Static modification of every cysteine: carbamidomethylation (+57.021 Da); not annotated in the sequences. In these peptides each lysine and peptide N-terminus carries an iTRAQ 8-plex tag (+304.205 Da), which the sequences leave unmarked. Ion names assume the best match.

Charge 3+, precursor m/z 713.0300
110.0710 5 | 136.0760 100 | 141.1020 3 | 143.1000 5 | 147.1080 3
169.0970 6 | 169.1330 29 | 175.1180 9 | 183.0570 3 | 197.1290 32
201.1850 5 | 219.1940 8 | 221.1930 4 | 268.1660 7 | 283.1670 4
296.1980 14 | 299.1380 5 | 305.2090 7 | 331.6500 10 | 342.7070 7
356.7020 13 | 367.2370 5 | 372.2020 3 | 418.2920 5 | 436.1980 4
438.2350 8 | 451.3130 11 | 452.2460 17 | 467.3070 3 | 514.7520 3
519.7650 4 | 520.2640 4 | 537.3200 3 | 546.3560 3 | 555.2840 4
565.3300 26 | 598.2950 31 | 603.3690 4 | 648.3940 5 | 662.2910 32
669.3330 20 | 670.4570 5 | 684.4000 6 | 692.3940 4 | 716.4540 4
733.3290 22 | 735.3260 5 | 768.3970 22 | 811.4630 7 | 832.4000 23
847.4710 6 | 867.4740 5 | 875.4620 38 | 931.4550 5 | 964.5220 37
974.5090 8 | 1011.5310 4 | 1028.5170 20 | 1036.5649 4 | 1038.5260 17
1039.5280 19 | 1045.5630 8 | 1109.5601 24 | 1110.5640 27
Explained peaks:
* 175.1180 = y1
* 436.1980 = y3
* 662.2910 = y5
* 331.6500 = y5^2
* 733.3290 = y6
* 832.4000 = y7
* 931.4550 = y8
* 1028.5170 = y9
* 452.2460 = b1
* 565.3300 = b2
* 875.4620 = b4
* 1038.5260 = b5
* 1109.5601 = b6
* 598.2950 = y5-CH4SO
* 669.3330 = y6-CH4SO
* 768.3970 = y7-CH4SO
* 964.5220 = y9-CH4SO
* 811.4630 = b4-CH4SO
* 1045.5630 = b6-CH4SO
* 684.4000 = a3
* 847.4710 = a4
* 141.1020 = internal-AP-CO
* 169.0970 = internal-AP
* 169.1330 = internal-PV-CO
* 197.1290 = internal-PV
* 268.1660 = internal-APV
* 296.1980 = internal-PVV
* 136.0760 = imm. Y
* 1039.5280 = b5 isotope
* 1110.5640 = b6 isotope
Ranking:
#1 M[Oxidation]LFYYAPVVAPENM[Oxidation]R [99%]
PTMs: oxidation on M1 and oxidation on M14
Molecular formula: C91[13C]7H149N22[15N]O26S2
Calculated monoisotopic mass: 2136.0691 Da
Mass error: -0.4 ppm
Matched intensity: 78%
Protein match: Uncharacterized protein (PHATR_43801, B5Y4C7)
Protein's organism: Phaeodactylum tricornutum
Measured neutral mass: 2136.068 Da
Order taken from the database: F3-Y4, P11-E12, N13-M14

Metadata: Origin (species): Phaeodactylum tricornutum. For digestion, trypsin was used. Mass spectrometer used: LTQ Orbitrap Velos.